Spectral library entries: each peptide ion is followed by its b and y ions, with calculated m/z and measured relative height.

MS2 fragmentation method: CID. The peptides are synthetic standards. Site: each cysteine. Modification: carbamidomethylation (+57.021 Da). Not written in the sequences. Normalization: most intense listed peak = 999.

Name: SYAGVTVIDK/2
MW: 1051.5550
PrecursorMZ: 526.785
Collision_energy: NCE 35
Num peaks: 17
251.103 310 b2+
262.140 30 y2+
322.140 140 b3+
375.224 40 y3+
379.161 30 b4+
401.737 30 y8++
474.292 50 y4+
478.230 130 b5+
483.269 20 y9++
575.340 300 y5+
579.277 30 b6+
674.408 70 y6+
678.346 10 b7+
731.430 400 y7+
791.430 20 b8+
802.467 999 y8+
906.457 20 b9+

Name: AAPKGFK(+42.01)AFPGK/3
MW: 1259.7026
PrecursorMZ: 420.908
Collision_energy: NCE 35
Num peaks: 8
143.081 60 b2+
301.187 20 y3+
371.716 60 b7++
407.235 20 b8++
448.255 10 y4+
480.769 10 b9++
519.293 50 y5+
559.821 999 y10++

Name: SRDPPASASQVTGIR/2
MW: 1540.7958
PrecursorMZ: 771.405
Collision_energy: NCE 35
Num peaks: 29
244.140 50 b2+
288.203 10 y2+
359.167 519 b3+
446.272 20 y4+
456.220 10 b4+
543.799 30 y11++
545.341 20 y5+
553.273 20 b5+
592.325 150 y12++
599.297 10 b12++
624.310 30 b6+
627.807 10 b13++
649.839 30 y13++
673.399 20 y6+
684.349 20 b14++
711.342 10 b7+
727.889 30 y14++
760.431 30 y7+
831.468 30 y8+
918.500 30 y9+
989.537 20 y10+
997.470 20 b10+
1086.590 40 y11+
1096.538 30 b11+
1183.643 999 y12+
1197.586 10 b12+
1254.607 10 b13+
1298.670 40 y13+
1367.691 30 b14+

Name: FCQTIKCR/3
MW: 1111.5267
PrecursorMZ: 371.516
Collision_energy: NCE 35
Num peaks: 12
175.119 10 y1+
232.126 30 y3++
288.668 40 y4++
308.106 110 b2+
335.150 70 y2+
339.192 50 y5++
403.221 290 y6++
463.245 100 y3+
483.236 999 y7++
537.213 30 b4+
576.329 20 y4+
677.376 20 y5+